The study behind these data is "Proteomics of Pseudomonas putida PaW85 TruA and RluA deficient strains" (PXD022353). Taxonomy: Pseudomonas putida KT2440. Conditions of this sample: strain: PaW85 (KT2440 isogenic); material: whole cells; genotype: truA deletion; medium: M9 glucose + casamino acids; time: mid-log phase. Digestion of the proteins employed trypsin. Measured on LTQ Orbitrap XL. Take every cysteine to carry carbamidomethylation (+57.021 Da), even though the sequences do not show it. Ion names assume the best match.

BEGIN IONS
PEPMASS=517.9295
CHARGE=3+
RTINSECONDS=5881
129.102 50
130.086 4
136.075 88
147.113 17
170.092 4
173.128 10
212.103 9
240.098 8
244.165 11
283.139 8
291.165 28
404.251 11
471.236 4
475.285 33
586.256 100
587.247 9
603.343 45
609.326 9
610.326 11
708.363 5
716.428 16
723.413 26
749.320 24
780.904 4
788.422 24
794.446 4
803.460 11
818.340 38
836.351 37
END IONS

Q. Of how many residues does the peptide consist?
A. The peptide has 14 residues.

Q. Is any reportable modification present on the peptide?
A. Negative.

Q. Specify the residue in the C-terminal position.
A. Residue: lysine (K).

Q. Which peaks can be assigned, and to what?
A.
  586.256 b5
  136.075 imm(Y)
  129.102 y1-H2O
  603.343 y6
  818.340 b7-H2O
  836.351 b7
  475.285 y5
  291.165 y3
  749.320 b6
  147.113 y1
  716.428 y7
  803.460 y8
  404.251 y4
  170.092 b3-NH3^2+
  130.086 y1-NH3

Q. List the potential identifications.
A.
- RAQDDYSLQALGSK (99%)